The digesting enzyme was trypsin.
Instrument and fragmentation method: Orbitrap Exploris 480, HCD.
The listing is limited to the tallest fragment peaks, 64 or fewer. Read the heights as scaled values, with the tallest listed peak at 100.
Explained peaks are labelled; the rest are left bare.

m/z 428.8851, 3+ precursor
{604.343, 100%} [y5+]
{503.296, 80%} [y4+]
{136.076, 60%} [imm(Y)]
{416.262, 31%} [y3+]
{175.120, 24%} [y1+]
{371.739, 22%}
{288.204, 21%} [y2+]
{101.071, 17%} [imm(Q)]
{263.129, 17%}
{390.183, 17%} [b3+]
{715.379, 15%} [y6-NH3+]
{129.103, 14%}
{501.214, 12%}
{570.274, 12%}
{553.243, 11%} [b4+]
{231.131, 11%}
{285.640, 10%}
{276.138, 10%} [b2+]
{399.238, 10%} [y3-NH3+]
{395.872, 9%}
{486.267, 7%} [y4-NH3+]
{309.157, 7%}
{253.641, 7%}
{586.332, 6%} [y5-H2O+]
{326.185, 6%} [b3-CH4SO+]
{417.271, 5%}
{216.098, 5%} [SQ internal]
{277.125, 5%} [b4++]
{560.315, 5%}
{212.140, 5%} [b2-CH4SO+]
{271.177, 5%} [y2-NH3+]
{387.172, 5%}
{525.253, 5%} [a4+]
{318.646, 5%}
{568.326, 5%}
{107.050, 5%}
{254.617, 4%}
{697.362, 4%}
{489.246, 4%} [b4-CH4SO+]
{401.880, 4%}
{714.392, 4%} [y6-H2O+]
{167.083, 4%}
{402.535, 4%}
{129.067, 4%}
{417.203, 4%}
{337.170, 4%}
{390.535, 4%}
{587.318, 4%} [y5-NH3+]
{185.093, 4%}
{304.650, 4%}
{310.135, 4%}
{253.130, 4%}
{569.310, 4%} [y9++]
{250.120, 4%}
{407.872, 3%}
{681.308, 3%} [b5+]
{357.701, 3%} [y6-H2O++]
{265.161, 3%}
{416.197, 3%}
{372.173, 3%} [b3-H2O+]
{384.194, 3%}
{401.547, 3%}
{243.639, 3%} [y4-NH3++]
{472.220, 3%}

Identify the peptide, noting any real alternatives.
M(ox)KNYQTSQIR
Reliability: 99%

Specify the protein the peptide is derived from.
Elongation factor G (SAMN02745219_00901, A0A1M6DGA6, Desulfofundulus thermosubterraneus), residues 1 to 10.

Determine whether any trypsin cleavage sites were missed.
It contains 1, located after K2.

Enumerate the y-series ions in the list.
y1, y2, y3, y4, y5 and y9.

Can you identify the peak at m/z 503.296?
What appears at m/z 503.296 is y4+, namely the last 4 residues (SQIR), charge 1+.